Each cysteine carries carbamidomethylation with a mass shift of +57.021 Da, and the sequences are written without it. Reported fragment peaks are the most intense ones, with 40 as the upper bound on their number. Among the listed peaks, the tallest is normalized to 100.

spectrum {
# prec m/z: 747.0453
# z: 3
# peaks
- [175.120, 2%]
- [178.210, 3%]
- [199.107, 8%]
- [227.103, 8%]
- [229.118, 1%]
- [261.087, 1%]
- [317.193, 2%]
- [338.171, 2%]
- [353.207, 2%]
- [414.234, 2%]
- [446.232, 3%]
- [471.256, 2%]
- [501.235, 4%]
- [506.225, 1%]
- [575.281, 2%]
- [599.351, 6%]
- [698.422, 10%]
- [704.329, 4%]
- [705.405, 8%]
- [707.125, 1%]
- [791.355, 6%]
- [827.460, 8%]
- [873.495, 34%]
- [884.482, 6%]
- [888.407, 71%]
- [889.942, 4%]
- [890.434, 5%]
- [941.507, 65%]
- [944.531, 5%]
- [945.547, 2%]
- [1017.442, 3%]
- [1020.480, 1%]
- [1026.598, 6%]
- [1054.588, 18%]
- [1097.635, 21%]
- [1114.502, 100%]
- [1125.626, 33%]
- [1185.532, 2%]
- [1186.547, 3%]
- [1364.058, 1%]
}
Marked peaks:
175.120: y1
317.193: y3
446.232: y4
575.281: y5
704.329: y6
791.355: y7
888.407: y8
1017.442: y9
1114.502: y10
1185.532: y11
599.351: b5
698.422: b6
827.460: b7
414.234: b7^2
884.482: b8
941.507: b9
471.256: b9^2
1054.588: b10
1125.626: b11
1026.598: a10
1097.635: a11
199.107: internal PE-28
227.103: internal PE
229.118: internal VE
Putative peptide: RLETVVEGGLAPEPSEEEAAR
Match confidence: almost certain, 99%
Alternatives: -
Modified residues: none
Formula: C94H155N27O36
Calculated mass: 2238.1128 Da
Precursor error: +0.6 ppm
Backbone bonds with an ion: 15 of 20
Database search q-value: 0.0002
Protein match: Uncharacterized protein LOC113495989 isoform X1 (LOC113495989, A0A7E5VRB3)
Position in protein: 852-872
Species: Trichoplusia ni
Observed mass: 2238.114 Da

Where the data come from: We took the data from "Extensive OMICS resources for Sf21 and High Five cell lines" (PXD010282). Species in the dataset: Spodoptera frugiperda and Trichoplusia ni. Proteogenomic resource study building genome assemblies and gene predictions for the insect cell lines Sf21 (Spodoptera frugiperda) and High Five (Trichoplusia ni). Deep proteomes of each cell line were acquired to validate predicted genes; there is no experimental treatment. The digesting enzyme was trypsin. These are deconvoluted peaks, so an ion of higher charge, the precursor included, can appear at its 1+ m/z.